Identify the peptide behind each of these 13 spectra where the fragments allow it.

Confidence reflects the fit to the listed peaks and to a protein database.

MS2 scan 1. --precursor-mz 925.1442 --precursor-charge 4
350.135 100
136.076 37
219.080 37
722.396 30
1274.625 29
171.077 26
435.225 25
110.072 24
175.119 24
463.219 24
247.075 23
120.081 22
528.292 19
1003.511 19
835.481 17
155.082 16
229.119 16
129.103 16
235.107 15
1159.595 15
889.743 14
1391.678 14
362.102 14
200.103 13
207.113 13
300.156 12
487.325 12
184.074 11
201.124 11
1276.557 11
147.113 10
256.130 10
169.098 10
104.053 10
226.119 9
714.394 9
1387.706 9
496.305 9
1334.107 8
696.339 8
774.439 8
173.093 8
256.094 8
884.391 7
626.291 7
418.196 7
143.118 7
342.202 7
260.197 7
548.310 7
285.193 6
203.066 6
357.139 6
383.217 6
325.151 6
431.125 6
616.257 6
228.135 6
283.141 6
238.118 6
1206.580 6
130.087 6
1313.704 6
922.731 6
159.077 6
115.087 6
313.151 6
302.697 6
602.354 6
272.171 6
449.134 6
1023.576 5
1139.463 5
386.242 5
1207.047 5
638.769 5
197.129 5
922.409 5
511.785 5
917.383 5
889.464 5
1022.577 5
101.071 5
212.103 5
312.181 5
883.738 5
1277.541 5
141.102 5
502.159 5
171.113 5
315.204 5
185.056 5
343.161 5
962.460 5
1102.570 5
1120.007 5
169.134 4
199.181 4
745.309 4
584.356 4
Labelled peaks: 175.119 y1 +R | 312.181 y2 +H | 383.217 y3 +A | 496.305 y4 +I | 722.396 y6 +PE | 835.481 y7 +I | 922.409 y27^3 | 247.075 b2 +DM | 362.102 b3 +D | 449.134 b4 +S | 616.257 y10-17^2 | 1391.678 y13-98 | 696.339 y13-98^2 | 962.460 y19-98^2 | 1334.107 y27-98^2 | 431.125 b4-18 | 502.159 b5-18 | 219.080 a2 | 200.103 internal-AAG | 238.118 internal-PGT-18 | 256.130 internal-PGT | 343.161 internal-PGTS | 101.071 imm Q | 104.053 imm M | 110.072 imm H
First choice: DMDSATAAGLPGTSSGEQSGGGHHPGSMS[Phospho]DIPEIAHR (toss-up); DMDSATAAGLPGTSSGEQSGGGHHPGS[Phospho]MSDIPEIAHR (toss-up)
The doubt is over which residue is modified.
Protein's organism: Neurospora crassa

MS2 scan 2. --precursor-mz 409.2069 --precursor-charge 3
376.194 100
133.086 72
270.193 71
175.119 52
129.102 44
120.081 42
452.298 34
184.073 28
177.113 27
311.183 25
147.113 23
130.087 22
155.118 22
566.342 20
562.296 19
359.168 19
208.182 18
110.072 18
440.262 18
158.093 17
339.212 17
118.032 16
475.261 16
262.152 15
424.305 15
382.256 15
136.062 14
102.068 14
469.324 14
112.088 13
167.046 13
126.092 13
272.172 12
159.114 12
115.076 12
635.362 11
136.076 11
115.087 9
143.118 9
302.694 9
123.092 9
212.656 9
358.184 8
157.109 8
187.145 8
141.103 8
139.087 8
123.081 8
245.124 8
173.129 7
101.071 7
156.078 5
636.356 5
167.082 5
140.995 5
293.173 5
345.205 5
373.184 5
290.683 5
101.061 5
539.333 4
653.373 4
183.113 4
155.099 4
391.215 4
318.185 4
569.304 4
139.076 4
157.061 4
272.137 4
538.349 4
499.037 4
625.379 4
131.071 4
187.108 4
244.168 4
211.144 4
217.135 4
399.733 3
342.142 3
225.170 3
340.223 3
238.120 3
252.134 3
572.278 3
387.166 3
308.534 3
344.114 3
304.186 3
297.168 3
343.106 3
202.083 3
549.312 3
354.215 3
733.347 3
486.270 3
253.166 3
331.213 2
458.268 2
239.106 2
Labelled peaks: 175.119 y1 +R | 262.152 y2 +S | 376.194 y3 +N | 475.261 y4 +V | 562.296 y5 +S | 270.193 b2 +RL | 157.109 y1-18 | 158.093 y1-17 | 245.124 y2-17 | 358.184 y3-18 | 359.168 y3-17 | 486.270 y9-98^2 | 253.166 b2-17 | 339.212 b3-98 | 452.298 b4-98 | 566.342 b5-98 | 653.373 b6-98 | 733.347 b6-18 | 112.088 imm R-17
First choice: RLS[Phospho]LNSVNSR (near certain)
Mods: phosphorylation on S3
Molecular formula: C46H85N18O19P
Intensity explained: 35%
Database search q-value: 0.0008
Protein's organism: Neurospora crassa
Order not shown by the fragments: R1-L2, S3-N5

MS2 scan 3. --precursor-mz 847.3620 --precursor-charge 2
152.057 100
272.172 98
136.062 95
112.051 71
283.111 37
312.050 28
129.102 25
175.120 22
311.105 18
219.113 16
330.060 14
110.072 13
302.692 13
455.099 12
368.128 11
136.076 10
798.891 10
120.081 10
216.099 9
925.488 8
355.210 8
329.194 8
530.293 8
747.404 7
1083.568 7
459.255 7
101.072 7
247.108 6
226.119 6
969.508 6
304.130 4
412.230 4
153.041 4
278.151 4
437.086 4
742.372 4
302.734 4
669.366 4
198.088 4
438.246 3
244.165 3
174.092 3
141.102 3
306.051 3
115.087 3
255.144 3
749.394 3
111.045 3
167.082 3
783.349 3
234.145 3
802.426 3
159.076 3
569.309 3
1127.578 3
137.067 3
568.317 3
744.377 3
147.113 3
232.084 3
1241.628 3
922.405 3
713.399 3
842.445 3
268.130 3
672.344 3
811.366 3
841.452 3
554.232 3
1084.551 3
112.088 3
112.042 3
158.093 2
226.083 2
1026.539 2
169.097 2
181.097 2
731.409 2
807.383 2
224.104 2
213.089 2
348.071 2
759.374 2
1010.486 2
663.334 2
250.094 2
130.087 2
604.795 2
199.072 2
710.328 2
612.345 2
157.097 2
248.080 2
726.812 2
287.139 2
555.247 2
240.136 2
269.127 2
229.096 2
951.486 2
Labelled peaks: 175.120 y1 +R | 272.172 y2 +P | 554.232 y4 +TT[Phospho] | 710.328 y6 +GV | 811.366 y7 +T | 1010.486 y9 +AQ | 311.105 b2 +M[Oxidation]Y | 368.128 b3 +G | 158.093 y1-17 | 255.144 y2-17 | 355.210 y3-98 | 612.345 y6-98 | 713.399 y7-98 | 841.452 y8-98 | 922.405 y8-17 | 969.508 y10-98 | 1127.578 y12-98 | 247.108 b2-64 | 304.130 b3-64 | 283.111 a2 | 198.088 internal-GTG-18 | 216.099 internal-GTG | 101.072 imm Q | 112.088 imm R-17 | 136.076 imm Y
First choice: M[Oxidation]YGTGTGAQTGVTT[Phospho]PR (near certain)
Mods: oxidation on M1 and phosphorylation on T14
Molecular formula: C66H109N20O28PS
Intensity explained: 31%
Protein's organism: Neurospora crassa
Order not shown by the fragments: M1-Y2, T4-G7, A8-Q9, G11-V12, T13-T14

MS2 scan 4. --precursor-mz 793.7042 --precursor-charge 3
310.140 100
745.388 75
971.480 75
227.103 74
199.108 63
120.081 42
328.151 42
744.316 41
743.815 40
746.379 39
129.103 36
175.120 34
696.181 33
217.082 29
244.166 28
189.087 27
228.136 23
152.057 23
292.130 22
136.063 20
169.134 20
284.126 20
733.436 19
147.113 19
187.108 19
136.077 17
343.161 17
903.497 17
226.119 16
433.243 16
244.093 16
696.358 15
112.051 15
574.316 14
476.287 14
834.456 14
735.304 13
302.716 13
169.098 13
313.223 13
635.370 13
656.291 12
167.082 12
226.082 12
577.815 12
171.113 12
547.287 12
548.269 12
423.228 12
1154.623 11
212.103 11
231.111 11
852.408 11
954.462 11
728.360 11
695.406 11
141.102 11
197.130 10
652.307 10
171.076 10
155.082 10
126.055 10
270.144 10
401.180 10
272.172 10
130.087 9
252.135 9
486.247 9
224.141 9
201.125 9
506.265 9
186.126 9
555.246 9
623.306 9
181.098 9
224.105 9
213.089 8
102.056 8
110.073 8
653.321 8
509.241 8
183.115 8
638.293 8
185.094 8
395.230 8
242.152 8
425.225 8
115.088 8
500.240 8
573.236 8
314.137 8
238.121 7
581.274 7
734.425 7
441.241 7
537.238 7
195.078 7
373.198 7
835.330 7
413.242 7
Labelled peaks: 147.113 y1 +K | 433.243 y5 | 547.287 y6 +N | 745.388 y8 +PT | 373.198 y8^2 | 971.480 y10 +PE | 486.247 y10^2 | 129.103 y1-18 | 130.087 y1-17 | 201.125 y2-17 | 728.360 y8-17 | 954.462 y10-17 | 244.093 b3-18 | 343.161 b4-18 | 102.056 imm E
First choice: SSSVTET[Phospho]PVPETIPEPTNGTGAK (long shot); S[Phospho]SSVTETPVPETIPEPTNGTGAK (long shot); SSS[Phospho]VTETPVPETIPEPTNGTGAK (long shot); SSSVTETPVPET[Phospho]IPEPTNGTGAK (long shot)
The doubt is over which residue is modified.

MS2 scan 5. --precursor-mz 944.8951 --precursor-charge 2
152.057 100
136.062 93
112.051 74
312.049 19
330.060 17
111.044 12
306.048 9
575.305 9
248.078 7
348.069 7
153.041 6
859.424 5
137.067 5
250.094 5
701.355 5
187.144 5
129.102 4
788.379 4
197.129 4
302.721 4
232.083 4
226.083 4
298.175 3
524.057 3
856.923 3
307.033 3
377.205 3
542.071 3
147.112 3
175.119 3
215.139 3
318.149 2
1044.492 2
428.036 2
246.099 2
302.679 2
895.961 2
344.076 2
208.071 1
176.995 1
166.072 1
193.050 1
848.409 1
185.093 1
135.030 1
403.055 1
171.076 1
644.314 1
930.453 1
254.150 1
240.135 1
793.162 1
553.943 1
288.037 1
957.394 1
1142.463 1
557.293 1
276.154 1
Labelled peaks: 147.112 y1 +K | 276.154 y2 +E | 377.205 y3 +T | 575.305 y5 +PT | 957.394 y9 | 1142.463 y12 +GGA | 215.139 b2 +LT | 129.102 y1-18 | 557.293 y5-18 | 644.314 y6-98 | 701.355 y7-98 | 788.379 y8-98 | 859.424 y9-98 | 930.453 y10-98 | 1044.492 y12-98 | 197.129 b2-18 | 298.175 b3-18 | 187.144 a2
First choice: LTTSDDNGGAASGS[Phospho]PTTEK (very likely)
Mods: phosphorylation on S14
Molecular formula: C71H118N21O37P
Intensity explained: 12%
Protein's organism: Neurospora crassa
Order not shown by the fragments: L1-T2, T3-N7, G8-A10, A11-S14, P15-T16

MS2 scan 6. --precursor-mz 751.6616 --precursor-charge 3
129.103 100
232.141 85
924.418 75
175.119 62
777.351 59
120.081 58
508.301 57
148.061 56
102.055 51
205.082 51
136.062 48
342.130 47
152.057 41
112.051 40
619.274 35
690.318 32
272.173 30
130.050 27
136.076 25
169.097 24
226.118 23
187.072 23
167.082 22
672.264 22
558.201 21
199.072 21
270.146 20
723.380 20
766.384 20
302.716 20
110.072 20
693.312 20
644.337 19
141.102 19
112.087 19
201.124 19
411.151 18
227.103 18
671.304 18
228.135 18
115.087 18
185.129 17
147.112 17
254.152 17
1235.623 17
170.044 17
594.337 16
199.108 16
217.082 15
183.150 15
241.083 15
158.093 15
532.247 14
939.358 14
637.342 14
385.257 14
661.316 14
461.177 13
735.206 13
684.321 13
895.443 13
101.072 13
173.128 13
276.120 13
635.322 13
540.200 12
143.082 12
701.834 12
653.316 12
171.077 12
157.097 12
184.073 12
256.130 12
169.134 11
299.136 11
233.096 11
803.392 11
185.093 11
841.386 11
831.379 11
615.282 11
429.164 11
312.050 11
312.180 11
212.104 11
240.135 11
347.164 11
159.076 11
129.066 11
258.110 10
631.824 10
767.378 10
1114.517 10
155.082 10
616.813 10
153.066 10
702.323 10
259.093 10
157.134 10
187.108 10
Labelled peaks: 175.119 y1 +R | 232.141 y2 +G | 347.164 y3 +D | 532.247 y5 +NA | 619.274 y6 +S | 690.318 y7 +A | 777.351 y8 +S | 924.418 y9 +F | 158.093 y1-17 | 671.304 b6-98 | 939.358 b8-18 | 102.055 a1 | 258.110 internal-STS-18 | 276.120 internal-STS | 101.072 imm Q | 112.087 imm R-17 | 120.081 imm F
First choice: ERS[Phospho]QSTSTVSSVFSASNADGR (long shot); ERSQS[Phospho]TSTVSSVFSASNADGR (long shot); ERSQST[Phospho]STVSSVFSASNADGR (long shot); ERSQSTS[Phospho]TVSSVFSASNADGR (long shot)
The doubt is over which residue is modified.
Protein's organism: Neurospora crassa

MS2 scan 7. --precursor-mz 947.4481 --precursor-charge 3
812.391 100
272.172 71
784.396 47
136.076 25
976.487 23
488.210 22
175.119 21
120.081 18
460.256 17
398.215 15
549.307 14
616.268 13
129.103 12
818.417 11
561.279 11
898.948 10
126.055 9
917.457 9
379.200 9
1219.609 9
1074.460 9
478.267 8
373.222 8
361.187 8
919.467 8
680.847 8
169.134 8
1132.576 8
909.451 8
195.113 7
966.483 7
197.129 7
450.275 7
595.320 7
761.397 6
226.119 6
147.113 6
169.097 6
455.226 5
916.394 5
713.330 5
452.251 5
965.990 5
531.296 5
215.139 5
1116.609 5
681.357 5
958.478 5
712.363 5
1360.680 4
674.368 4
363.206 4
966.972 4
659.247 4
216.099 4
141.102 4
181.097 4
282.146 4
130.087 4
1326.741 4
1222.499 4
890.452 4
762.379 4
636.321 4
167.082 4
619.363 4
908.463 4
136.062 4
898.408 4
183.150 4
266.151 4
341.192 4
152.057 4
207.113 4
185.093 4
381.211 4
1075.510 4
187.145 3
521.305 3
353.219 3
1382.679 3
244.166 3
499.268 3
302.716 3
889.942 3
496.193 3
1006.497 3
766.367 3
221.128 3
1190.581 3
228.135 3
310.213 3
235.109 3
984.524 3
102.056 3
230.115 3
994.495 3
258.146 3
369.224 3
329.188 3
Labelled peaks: 175.119 y1 +R | 272.172 y2 +P | 496.193 y4 +GS[Phospho] | 916.394 y8 | 1074.460 y10 +GT | 488.210 b4 | 616.268 b5 +Q | 812.391 b7 +PV | 909.451 b8 +P | 455.226 b8^2 | 1006.497 b9 +P | 1190.581 b11 +PS | 1360.680 b13 +VA | 680.847 b13^2 | 762.379 b14^2 +Y | 341.192 y3-98 | 398.215 y4-98 | 561.279 y5-98 | 674.368 y6-98 | 761.397 y7-98 | 818.417 y8-98 | 919.467 y9-98 | 976.487 y10-98 | 1132.576 y12-98 | 1219.609 y13-98 | 1382.679 y14-98 | 917.457 y19-98^2 | 965.990 y20-98^2 | 636.321 b12-18^2 | 784.396 a7 | 167.082 internal-PS-18 | 169.134 internal-PV-28 | 185.093 internal-PS | 195.113 internal-PP | 197.129 internal-PV | 207.113 internal-AY-28 | 216.099 internal-GTG | 226.119 internal-QP | 235.109 internal-AY | 258.146 internal-SVA | 282.146 internal-PPS | 379.200 internal-PPPS | 381.211 internal-PPSV | 452.251 internal-PPSVA | 478.267 internal-PPPSV | 549.307 internal-PPPSVA | 102.056 imm E | 136.076 imm Y | 966.483 y20-98^2 M+1
First choice: SREDQPVPPPSVAYSGVGTGSLYGS[Phospho]PR (near certain)
Mods: phosphorylation on S25
Molecular formula: C120H187N34O44P
Intensity explained: 69%
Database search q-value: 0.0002
Protein's organism: Neurospora crassa
Order not shown by the fragments: S1-D4, P6-V7, P10-S11, V12-A13, S15-V17, G18-T19, G20-Y23, G24-S25

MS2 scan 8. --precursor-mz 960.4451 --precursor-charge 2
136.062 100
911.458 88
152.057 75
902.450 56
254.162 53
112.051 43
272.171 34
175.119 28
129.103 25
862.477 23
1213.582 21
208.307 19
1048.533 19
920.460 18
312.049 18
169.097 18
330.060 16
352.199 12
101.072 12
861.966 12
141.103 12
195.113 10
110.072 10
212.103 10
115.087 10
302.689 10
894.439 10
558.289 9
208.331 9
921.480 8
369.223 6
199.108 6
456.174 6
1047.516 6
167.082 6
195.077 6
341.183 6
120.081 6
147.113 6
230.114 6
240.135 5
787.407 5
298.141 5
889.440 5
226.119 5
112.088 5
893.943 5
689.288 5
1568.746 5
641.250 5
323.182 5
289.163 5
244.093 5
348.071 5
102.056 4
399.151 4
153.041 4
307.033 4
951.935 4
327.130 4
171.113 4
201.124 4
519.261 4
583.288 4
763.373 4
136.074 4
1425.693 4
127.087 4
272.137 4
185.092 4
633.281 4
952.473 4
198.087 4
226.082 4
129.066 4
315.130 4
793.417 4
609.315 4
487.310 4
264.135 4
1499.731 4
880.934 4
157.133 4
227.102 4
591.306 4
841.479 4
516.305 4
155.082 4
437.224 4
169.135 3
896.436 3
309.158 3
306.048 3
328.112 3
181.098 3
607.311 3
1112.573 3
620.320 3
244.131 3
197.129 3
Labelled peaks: 175.119 y1 +R | 272.171 y2 +P | 369.223 y3 +P | 1213.582 y11 | 607.311 y11^2 | 1499.731 y14 +NAT | 254.162 b2 +RP | 352.199 y3-17 | 1568.746 y15-98 | 323.182 b3-98 | 437.224 b4-98 | 609.315 b6-98 | 689.288 b6-18 | 911.458 prec-98^2 | 951.935 prec-17^2 | 101.072 imm Q | 112.088 imm R-17 | 120.081 imm F
First choice: RPS[Phospho]NATPPSSSQNFPPR (likely); RPSNAT[Phospho]PPSSSQNFPPR (long shot)
The doubt is over which residue is modified.
Protein's organism: Neurospora crassa

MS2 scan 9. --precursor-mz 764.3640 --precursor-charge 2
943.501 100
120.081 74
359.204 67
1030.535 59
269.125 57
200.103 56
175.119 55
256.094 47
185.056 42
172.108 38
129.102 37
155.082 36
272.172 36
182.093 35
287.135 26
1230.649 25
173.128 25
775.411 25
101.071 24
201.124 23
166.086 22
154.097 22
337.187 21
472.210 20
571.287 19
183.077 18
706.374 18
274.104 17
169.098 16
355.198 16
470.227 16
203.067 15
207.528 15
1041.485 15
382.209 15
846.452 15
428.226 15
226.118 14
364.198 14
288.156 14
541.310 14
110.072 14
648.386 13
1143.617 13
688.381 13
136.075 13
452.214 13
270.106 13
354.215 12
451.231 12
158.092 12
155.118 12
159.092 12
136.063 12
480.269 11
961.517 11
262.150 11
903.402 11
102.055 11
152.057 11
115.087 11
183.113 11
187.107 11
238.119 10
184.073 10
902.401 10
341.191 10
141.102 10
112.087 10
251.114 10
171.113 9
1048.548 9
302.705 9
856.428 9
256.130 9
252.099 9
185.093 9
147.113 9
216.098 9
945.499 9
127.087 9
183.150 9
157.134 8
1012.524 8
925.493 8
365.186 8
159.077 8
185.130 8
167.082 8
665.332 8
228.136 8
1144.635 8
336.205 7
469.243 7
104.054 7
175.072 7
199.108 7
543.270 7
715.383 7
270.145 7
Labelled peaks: 175.119 y1 +R | 262.150 y2 +S | 359.204 y3 +P | 1041.485 y9 | 200.103 b2 +QA | 287.135 b3 +S | 158.092 y1-17 | 341.191 y3-18 | 428.226 y4-98 | 541.310 y5-98 | 688.381 y6-98 | 775.411 y7-98 | 846.452 y8-98 | 943.501 y9-98 | 1030.535 y10-98 | 1143.617 y11-98 | 1230.649 y12-98 | 182.093 b2-18 | 183.077 b2-17 | 269.125 b3-18 | 270.106 b3-17 | 382.209 b4-18 | 469.243 b5-18 | 470.227 b5-17 | 101.071 a1 | 172.108 a2 | 141.102 internal-PA-28 | 159.077 internal-AS | 167.082 internal-SP-18 | 169.098 internal-PA | 173.128 internal-SI-28 | 183.113 internal-SI-18 | 185.093 internal-SP | 201.124 internal-SI | 238.119 internal-SPA-18 | 256.130 internal-SPA | 270.145 internal-SIS-18 | 288.156 internal-SIS | 112.087 imm R-17 | 120.081 imm F
First choice: QASISPASFLS[Phospho]PSR (near certain)
Mods: phosphorylation on S11
Molecular formula: C63H103N18O24P
Intensity explained: 54%
Protein's organism: Neurospora crassa
Order not shown by the fragments: Q1-A2, I4-S5, P6-S11

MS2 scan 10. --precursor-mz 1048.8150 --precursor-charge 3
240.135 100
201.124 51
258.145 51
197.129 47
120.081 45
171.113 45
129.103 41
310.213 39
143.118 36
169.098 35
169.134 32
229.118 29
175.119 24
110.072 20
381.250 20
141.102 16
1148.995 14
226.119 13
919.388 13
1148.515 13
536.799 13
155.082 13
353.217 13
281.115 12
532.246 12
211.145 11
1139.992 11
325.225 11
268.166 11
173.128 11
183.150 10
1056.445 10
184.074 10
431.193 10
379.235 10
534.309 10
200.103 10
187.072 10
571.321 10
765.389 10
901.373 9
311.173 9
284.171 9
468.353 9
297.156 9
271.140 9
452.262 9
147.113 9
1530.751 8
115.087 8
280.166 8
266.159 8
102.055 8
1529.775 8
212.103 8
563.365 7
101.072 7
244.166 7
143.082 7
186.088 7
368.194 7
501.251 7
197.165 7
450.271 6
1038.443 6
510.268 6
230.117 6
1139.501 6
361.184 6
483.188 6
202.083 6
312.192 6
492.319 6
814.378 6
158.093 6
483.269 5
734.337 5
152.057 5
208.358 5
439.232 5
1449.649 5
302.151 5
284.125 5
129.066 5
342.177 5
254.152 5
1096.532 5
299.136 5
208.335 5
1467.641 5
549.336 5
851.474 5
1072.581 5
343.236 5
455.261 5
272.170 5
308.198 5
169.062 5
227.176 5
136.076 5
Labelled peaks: 175.119 y1 +R | 361.184 y3 +GE | 532.246 y5 +GN | 919.388 y9 | 1056.445 y10 +H | 734.337 y14^2 | 171.113 b2 +AV | 258.145 b3 +S | 158.093 y1-17 | 901.373 y9-18 | 1038.443 y10-18 | 1449.649 y14-18 | 240.135 b3-18 | 353.217 b4-18 | 450.271 b5-18 | 549.336 b6-18 | 143.118 a2 | 226.119 internal-APG | 299.136 internal-PNS | 302.151 internal-PGF | 310.213 internal-LPV | 381.250 internal-PVLA | 431.193 internal-PGFE | 102.055 imm E | 110.072 imm H | 120.081 imm F
First choice: AVSLPVLAPGFENGGTS[Phospho]PNSLHGSNEGNGER (likely); AVSLPVLAPGFENGGT[Phospho]SPNSLHGSNEGNGER (long shot); AVSLPVLAPGFENGGTSPNS[Phospho]LHGSNEGNGER (long shot)
The doubt is over which residue is modified.
Protein's organism: Neurospora crassa

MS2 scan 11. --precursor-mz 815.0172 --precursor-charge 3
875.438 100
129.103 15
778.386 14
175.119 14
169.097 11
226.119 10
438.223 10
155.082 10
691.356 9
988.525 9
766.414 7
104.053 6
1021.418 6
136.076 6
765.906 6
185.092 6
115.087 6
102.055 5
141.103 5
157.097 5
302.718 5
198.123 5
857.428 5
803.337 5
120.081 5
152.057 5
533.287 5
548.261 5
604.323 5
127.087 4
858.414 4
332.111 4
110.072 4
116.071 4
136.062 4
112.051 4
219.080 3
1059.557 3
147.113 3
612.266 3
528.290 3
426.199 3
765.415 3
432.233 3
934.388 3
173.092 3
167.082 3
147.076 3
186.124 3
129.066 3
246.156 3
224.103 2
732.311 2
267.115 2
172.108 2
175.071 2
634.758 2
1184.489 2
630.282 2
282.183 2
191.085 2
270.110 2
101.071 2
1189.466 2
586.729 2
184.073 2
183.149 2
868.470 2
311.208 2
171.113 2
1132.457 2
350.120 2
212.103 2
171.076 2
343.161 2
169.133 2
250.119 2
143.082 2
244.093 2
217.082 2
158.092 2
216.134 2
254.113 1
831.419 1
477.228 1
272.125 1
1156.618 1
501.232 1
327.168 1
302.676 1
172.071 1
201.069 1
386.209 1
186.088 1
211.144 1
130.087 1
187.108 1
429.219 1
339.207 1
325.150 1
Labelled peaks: 175.119 y1 +R | 246.156 y2 +A | 432.233 y3 +W | 533.287 y4 +T | 604.323 y5 +A | 691.356 y6 +S | 778.386 y7 +S | 875.438 y8 +P | 438.223 y8^2 | 988.525 y9 +L | 1059.557 y10 +A | 1156.618 y11 +P | 175.071 b2 +SS | 158.092 y1-17 | 857.428 y8-18 | 858.414 y8-17 | 429.219 y8-18^2 | 244.093 b3-18 | 501.232 b5-18 | 630.282 b6-18 | 1132.457 b11-98 | 1189.466 b12-98 | 147.076 a2 | 127.087 internal-GP-28 | 141.103 internal-PA-28 | 155.082 internal-GP | 157.097 internal-PS-28 | 167.082 internal-PS-18 | 169.097 internal-PA | 172.071 internal-NG | 173.092 internal-AT | 183.149 internal-LP-28 | 185.092 internal-PS | 198.123 internal-SK-18 | 211.144 internal-LP | 216.134 internal-SK | 226.119 internal-GPA | 254.113 internal-PSS-18 | 270.110 internal-DGP | 272.125 internal-PSS | 282.183 internal-PAL | 343.161 internal-PSSA | 102.055 imm E
First choice: SSSKEES[Phospho]ENGDGPALPSSATWAR (likely); SSS[Phospho]KEESENGDGPALPSSATWAR (long shot)
The doubt is over which residue is modified.
Protein's organism: Neurospora crassa

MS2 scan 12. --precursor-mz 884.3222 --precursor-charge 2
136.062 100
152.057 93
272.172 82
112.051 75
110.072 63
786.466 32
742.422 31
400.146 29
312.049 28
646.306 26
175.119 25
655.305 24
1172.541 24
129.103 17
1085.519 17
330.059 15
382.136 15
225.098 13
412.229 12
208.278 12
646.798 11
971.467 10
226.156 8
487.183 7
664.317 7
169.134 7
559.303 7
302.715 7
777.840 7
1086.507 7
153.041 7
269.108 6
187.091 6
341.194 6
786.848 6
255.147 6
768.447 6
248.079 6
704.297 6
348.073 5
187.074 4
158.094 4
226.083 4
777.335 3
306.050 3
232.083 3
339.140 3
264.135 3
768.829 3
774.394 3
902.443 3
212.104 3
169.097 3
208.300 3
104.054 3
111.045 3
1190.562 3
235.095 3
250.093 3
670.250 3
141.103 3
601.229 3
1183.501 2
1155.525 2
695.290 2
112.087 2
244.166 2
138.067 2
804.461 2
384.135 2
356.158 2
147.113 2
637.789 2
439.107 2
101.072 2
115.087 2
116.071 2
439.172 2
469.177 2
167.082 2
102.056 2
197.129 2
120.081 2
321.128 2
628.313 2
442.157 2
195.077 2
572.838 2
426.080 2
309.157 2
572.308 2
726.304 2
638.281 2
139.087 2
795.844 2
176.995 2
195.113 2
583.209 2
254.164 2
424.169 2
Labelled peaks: 175.119 y1 +R | 272.172 y2 +P | 439.172 y3 +S[Phospho] | 400.146 b3 +MMH | 487.183 b4 +S | 601.229 b5 +N | 158.094 y1-17 | 254.164 y2-18 | 255.147 y2-17 | 341.194 y3-98 | 412.229 y4-98 | 559.303 y5-98 | 726.304 y6-18 | 774.394 y7-98 | 902.443 y8-98 | 1183.501 y10-98 | 704.297 y12-98^2 | 382.136 b3-18 | 469.177 b4-18 | 583.209 b5-18 | 670.250 b6-98 | 235.095 a2 | 339.140 internal-HSN | 101.072 imm Q | 104.054 imm M | 110.072 imm H | 112.087 imm R-17 | 120.081 imm F
First choice: MMHSNS[Phospho]QQSFAS[Phospho]PR (very likely)
Mods: phosphorylation on S6 and phosphorylation on S12
Molecular formula: C65H104N22O28P2S2
Intensity explained: 30%
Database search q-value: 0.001
Protein's organism: Neurospora crassa
Order not shown by the fragments: M1-H3, S6-A11

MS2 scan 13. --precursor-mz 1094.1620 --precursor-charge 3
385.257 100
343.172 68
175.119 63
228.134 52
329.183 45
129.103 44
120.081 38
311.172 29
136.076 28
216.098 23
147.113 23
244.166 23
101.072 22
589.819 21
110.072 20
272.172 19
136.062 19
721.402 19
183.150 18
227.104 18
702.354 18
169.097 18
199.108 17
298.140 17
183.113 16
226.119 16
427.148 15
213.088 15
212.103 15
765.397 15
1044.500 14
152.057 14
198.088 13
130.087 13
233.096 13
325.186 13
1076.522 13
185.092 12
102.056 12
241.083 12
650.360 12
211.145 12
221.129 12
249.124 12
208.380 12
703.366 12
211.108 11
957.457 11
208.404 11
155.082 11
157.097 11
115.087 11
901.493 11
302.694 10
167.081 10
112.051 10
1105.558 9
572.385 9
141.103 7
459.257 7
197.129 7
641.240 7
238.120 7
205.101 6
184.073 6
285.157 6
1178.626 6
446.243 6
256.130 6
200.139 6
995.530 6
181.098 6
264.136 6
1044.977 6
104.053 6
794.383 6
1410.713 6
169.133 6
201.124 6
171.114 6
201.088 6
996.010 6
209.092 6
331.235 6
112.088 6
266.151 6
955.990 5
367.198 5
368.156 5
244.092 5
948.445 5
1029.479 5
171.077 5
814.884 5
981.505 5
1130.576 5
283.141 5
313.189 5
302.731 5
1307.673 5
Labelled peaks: 175.119 y1 +R | 385.257 y3 +PL | 1178.626 y10 | 589.819 y10^2 | 228.134 b2 +IN | 329.183 b3 +T | 765.397 y14-98^2 | 948.445 y18-98^2 | 1044.977 y19-18^2 | 211.108 b2-17 | 311.172 b3-18 | 200.139 a2 | 313.189 internal-LAGA | 101.072 imm Q | 104.053 imm M | 112.088 imm R-17
First choice: INTMVDSDAQVLAGAS[Phospho]PGNT[Phospho]PVNDRPDPLR (toss-up); INTMVDS[Phospho]DAQVLAGASPGNT[Phospho]PVNDRPDPLR (long shot)
The doubt is over which residue is modified.

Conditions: The biological material was derived from Neurospora crassa. Digestion: trypsin. The spectra were recorded on Q Exactive.